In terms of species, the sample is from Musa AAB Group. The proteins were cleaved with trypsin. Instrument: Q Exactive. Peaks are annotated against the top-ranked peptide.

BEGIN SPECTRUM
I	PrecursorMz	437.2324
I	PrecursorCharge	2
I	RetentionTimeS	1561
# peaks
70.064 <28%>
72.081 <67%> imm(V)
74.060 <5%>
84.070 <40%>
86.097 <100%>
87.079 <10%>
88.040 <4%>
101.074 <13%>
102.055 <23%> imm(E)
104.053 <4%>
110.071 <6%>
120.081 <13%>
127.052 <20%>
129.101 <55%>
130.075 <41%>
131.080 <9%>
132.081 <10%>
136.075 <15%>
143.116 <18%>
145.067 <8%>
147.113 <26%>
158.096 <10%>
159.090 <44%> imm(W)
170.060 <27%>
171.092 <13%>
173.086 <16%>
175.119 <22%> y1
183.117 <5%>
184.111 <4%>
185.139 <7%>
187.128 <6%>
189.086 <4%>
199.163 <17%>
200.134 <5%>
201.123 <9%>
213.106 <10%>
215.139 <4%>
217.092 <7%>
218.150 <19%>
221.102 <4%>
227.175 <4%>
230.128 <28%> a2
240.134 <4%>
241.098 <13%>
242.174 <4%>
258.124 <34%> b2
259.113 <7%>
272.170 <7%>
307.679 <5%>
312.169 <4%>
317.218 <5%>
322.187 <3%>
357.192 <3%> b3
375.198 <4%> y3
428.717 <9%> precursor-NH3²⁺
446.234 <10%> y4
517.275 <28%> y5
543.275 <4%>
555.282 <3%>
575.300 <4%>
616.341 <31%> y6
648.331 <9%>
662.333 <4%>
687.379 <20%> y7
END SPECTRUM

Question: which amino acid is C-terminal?
The residue is arginine (R).

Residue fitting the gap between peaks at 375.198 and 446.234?
The residue matching the gap of 71.036 is alanine (A), residue mass 71.037.

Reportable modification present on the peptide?
Modifications to report: none.

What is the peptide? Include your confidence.
WAVAAAER (confidence 0.99)

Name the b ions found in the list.
b2 and b3.

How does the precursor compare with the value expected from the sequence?
Theoretical m/z = 437.2325, thus error = -0.2 ppm.

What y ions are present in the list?
y1, y3, y4, y5, y6 and y7.

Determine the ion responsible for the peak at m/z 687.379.
m/z 687.379 corresponds to y7, i.e. the last 7 residues (AVAAAER), charge 1+.